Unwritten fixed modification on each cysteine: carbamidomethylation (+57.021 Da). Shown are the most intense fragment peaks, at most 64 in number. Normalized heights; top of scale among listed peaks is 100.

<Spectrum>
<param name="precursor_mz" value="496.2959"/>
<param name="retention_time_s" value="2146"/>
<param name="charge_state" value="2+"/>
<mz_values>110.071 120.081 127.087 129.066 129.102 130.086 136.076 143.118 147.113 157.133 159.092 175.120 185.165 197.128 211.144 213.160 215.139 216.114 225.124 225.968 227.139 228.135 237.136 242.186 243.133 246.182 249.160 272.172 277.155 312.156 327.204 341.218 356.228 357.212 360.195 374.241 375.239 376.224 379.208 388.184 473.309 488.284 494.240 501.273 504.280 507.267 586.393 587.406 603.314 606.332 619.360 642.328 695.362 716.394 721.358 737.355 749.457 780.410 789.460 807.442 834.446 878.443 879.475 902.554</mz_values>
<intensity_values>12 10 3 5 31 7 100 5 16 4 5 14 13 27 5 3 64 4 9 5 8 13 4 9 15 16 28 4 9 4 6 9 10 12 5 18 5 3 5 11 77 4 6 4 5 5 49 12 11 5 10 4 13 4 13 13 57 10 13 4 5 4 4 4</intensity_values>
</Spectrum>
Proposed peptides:
#1 ELYIVQVK	99%
Modifications: none
Molecular formula: C47H78N10O13
Calculated mass: 990.5750 Da
Matched intensity: 67%
Observed mass: 990.577 Da
Residues the ladder does not order: E1-L2
Fragment ions: 129.102 (y1-H2O); 130.086 (y1-NH3); 136.076 (imm. Y); 147.113 (y1); 185.165 (internal IV-CO); 213.160 (internal IV); 215.139 (a2); 225.124 (b2-H2O); 228.135 (internal VQ); 243.133 (b2); 246.182 (y2); 249.160 (internal LY-CO); 277.155 (internal LY); 327.204 (internal VQV); 341.218 (internal IVQ); 356.228 (y3-H2O); 357.212 (y3-NH3); 374.241 (y3); 376.224 (internal YIV); 388.184 (b3-H2O); 473.309 (y4); 501.273 (b4-H2O); 504.280 (internal YIVQ); 586.393 (y5); 749.457 (y6)

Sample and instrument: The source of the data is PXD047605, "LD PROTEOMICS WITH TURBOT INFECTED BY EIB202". The origin of the sample is Scophthalmus maximus. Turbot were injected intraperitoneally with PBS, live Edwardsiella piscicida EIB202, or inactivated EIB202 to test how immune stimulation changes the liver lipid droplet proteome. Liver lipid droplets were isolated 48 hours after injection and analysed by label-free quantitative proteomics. Recorded for this sample: material: liver lipid droplets; time: 48 hours post-injection; treatment: PBS injection (control). The protein sample was treated with trypsin for digestion. Instrument = Q Exactive HF; fragmentation = HCD.